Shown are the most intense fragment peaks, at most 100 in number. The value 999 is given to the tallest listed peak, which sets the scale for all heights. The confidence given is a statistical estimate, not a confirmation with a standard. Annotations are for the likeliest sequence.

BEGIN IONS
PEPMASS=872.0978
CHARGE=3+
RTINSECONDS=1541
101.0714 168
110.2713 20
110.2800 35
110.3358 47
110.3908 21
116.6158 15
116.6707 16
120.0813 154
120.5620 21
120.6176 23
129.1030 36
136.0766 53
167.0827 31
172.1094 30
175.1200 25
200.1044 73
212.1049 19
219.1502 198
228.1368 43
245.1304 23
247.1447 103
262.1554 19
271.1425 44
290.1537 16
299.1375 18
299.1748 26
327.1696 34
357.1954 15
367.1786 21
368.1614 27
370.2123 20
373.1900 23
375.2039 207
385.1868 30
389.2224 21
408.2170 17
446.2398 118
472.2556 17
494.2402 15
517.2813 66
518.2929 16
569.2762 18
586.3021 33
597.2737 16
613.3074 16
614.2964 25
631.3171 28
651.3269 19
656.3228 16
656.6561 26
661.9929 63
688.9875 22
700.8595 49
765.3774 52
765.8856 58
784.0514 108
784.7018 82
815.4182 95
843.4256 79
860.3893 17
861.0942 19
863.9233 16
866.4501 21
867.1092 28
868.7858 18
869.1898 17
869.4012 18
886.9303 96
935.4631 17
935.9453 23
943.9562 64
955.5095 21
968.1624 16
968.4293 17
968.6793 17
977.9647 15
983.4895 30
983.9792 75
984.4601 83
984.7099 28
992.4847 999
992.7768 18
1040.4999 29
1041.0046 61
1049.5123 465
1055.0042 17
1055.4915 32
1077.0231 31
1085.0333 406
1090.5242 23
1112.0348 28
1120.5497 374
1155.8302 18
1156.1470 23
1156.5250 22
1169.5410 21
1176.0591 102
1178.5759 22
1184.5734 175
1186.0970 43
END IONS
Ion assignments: 175.1200 y1 +R, 262.1554 y2 +S, 815.4182 y6, 408.2170 y6++, 494.2402 y8++ +GD, 651.3269 y11++ +SNL, 700.8595 y12++ +V, 765.3774 y13++ +E, 843.4256 y15++ +GV, 886.9303 y16++ +S, 943.9562 y17++ +N, 992.4847 y18++ +P, 1049.5123 y19++ +N, 1085.0333 y20++ +A, 1120.5497 y21++ +A, 1184.5734 y22++ +Q, 247.1447 b2 +FV, 375.2039 b3 +Q, 446.2398 b4 +A, 517.2813 b5 +A, 631.3171 b6 +N, 245.1304 y2-NH3, 935.4631 y17-NH3++, 983.4895 y18-H2O++, 983.9792 y18-NH3++, 1040.4999 y19-H2O++, 1041.0046 y19-NH3++, 1112.0348 y21-NH3++, 1176.0591 y22-NH3++, 357.1954 b3-H2O, 613.3074 b6-H2O, 614.2964 b6-NH3, 219.1502 a2, 172.1094 QA-CO internal, 200.1044 QA internal, 212.1049 NP internal, 228.1368 VQ internal, 271.1425 QAA internal, 299.1375 PNS internal, 299.1748 VQA internal, 370.2123 VQAA internal, 385.1868 QAAN internal, 101.0714 immonium Q, 120.0813 immonium F, 136.0766 immonium Y, 765.8856 y13++ isotope
Rank 1: FVQAANPNSGVEVSNLGDRFYSSR, probability 99%
PTMs: none | Backbone bonds with an ion: 15 of 23 | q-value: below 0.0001 | Protein match: G5 domain protein (DEACI_3473, A0A8S0WI00) | Location: 543-566

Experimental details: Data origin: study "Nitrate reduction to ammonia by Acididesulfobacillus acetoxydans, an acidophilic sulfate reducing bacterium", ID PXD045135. The sample derives from Acididesulfobacillus acetoxydans. Conditions of this sample: strain: DSM 29876; material: cells; medium: anoxic basal medium with glycerol and yeast extract; time: mid-exponential phase; treatment: nitrate as electron acceptor (20 mM nitrate). The proteins had been digested by trypsin. MS/MS on Orbitrap Exploris 480, fragmentation by HCD.